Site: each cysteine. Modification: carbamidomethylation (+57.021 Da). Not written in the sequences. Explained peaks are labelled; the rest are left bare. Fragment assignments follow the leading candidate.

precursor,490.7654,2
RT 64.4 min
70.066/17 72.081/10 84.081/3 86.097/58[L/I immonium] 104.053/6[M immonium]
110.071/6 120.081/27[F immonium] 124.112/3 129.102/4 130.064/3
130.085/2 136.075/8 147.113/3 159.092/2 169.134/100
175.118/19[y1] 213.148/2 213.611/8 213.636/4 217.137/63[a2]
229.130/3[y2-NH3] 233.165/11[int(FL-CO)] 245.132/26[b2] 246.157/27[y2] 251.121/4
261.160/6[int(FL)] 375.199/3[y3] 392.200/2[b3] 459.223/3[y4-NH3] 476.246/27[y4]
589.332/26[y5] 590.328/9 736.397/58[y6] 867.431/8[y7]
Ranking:
  LMFLTEAR, secure
Monoisotopic mass: 979.5161 Da; Explained intensity: 67%; Backbone bonds with an ion: 7 of 7; Precursor neutral mass: 979.516 Da; Order not fixed by the main ion series: none

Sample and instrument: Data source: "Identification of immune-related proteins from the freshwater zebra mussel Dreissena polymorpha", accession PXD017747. The sample was obtained from Dreissena polymorpha. The protease used was trypsin. Tandem mass spectra were obtained on Q Exactive HF.